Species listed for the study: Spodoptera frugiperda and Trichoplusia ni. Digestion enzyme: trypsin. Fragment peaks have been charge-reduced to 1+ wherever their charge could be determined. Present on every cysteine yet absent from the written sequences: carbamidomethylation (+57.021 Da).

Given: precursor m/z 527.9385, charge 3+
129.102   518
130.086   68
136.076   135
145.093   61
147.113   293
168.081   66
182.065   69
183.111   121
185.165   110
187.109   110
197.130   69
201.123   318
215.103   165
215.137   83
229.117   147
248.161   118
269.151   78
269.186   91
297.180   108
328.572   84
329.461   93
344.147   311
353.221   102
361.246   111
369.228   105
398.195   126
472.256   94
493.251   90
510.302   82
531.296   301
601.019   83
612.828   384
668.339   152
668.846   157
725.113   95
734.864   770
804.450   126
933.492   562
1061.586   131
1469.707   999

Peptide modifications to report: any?
No, none.

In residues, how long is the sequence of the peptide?
13 residues in total.

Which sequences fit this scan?
LDEYKEDTQVLTK 99%

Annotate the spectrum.
y1 at 147.113; y2 at 248.161; y3 at 361.246; y7 at 804.450; y8 at 933.492; y9 at 1061.586; y9++ at 531.296; y10++ at 612.828; y12++ at 734.864; b2 at 229.117; y1-H2O at 129.102; y1-NH3 at 130.086; y11-H2O++ at 668.339; a2 at 201.123; immonium Y at 136.076; y11-H2O++ iso1 at 668.846